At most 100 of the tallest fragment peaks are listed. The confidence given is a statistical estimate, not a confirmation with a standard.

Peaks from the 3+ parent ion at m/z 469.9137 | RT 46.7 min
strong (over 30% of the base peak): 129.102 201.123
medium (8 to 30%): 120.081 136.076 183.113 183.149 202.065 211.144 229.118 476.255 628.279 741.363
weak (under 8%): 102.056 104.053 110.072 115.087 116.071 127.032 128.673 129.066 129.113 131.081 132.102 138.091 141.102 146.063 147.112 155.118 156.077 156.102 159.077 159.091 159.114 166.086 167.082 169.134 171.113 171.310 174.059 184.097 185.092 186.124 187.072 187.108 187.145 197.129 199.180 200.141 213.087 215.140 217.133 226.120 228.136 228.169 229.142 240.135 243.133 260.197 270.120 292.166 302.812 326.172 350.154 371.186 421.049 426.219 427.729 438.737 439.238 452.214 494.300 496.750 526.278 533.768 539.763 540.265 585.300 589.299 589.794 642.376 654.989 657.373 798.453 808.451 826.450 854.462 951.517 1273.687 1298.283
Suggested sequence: DLLDPIISDRHGG
Reliability: 99%
Calculated monoisotopic mass: 1406.7154 Da | Bonds covered: 8 of 12 | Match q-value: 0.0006 | From protein: creatine kinase (C7ASM1) | Location: 87-99 | Order taken from the database: D1-L2, S8-D9, H11-G13
Annotation: 270.120: y3 | 426.219: y4 | 628.279: y6 | 741.363: y7 | 371.186: y7(2+) | 427.729: y8(2+) | 476.255: y9(2+) | 533.768: y10(2+) | 229.118: b2 | 201.123: a2 | 183.149: internal PI-CO | 185.092: internal DP-CO | 211.144: internal PI | 213.087: internal DP | 326.172: internal LDP | 110.072: immonium H | 129.113: immonium R

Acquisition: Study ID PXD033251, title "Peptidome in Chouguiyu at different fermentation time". Species sampled: Siniperca chuatsi. Experimental condition: material: fermented fish (Chouguiyu); treatment: spontaneous fermentation; time: 8 days fermentation; extract: peptide extract (0.01 M HCl, ethanol deproteinised). The workflow contained no protease digestion step. Spectra from Q Exactive HF, fragmentation method HCD.